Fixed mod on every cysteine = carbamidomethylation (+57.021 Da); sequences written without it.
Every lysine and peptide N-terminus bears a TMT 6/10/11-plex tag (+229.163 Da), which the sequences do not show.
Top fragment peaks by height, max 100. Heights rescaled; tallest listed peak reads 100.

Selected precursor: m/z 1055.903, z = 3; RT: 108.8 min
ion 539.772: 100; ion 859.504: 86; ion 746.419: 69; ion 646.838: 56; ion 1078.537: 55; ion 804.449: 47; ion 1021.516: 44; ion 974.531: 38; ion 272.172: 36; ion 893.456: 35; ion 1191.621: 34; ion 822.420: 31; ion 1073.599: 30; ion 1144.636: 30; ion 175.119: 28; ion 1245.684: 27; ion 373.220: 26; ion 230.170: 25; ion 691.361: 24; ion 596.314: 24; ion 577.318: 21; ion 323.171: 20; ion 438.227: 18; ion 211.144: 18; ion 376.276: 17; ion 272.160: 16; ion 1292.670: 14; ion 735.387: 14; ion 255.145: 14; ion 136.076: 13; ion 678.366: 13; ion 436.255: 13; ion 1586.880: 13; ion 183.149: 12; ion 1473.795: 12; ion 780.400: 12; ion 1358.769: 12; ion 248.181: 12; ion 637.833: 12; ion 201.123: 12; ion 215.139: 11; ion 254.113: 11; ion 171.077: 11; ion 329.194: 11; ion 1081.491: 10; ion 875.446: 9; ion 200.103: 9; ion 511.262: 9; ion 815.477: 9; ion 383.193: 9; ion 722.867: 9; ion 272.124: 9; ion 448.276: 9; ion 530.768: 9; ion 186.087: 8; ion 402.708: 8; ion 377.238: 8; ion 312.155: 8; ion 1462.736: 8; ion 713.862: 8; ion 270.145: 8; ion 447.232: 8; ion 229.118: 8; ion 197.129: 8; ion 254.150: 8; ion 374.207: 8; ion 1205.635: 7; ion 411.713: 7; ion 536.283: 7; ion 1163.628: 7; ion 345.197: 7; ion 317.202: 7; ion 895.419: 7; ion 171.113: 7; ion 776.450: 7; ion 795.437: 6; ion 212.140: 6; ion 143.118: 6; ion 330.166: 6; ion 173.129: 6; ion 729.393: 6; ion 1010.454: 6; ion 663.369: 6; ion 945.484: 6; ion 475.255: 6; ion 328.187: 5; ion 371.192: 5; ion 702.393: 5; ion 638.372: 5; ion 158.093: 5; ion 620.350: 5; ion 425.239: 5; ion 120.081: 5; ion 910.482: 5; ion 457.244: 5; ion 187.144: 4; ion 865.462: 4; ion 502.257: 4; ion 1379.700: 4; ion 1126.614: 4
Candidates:
  FAETGSAQGLTSTVLDLTAVDLPLYTPR [99%]
Calculated monoisotopic mass: 3164.6808 Da
Bonds covered: 25 of 27
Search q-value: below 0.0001
Protein: NADPH-dependent FMN reductase-like domain-containing protein (Synpcc7942_1375, Q31NG4)
Protein positions: 22-49
Species: Synechococcus elongatus
Neutral mass: 3164.687 Da
Stretches of unproven order: T13-V14, P23-L24
Explained peaks:
120.081	imm. F
136.076	imm. Y
143.118	internal GL-CO
158.093	y1-NH3
171.113	internal GL
173.129	internal TV-CO
175.119	y1
183.149	internal LP-CO
186.087	internal QG
187.144	internal LT-CO
197.129	internal LT-H2O
200.103	internal AQ
201.123	internal TV
211.144	internal LP
215.139	internal LT
229.118	internal LD
230.170	whole tag
254.150	internal GLT-H2O
255.145	y2-NH3
272.160	internal GLT
272.172	y2
312.155	internal DLT-H2O
328.187	internal VLD
330.166	internal DLT
373.220	y3
374.207	internal PLY
377.238	b1
425.239	internal VDLP
448.276	b2
475.255	internal PLYT
536.283	y4
577.318	b3
678.366	b4
729.393	y6-NH3
735.387	b5
746.419	y6
822.420	b6
859.504	y7
865.462	a7
875.446	b7-H2O
893.456	b7
974.531	y8
1021.516	b8
1073.599	y9
1078.537	b9
1144.636	y10
1163.628	y22-H2O²⁺
1191.621	b10
1245.684	y11
1292.670	b11
1358.769	y12
1379.700	b12
1462.736	b13-H2O
1473.795	y13
1586.880	y14

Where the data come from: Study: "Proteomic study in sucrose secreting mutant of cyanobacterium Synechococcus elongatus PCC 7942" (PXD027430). The biological material was derived from Synechococcus elongatus PCC 7942 = FACHB-805. For digestion, trypsin was used. Recorded on Q Exactive HF.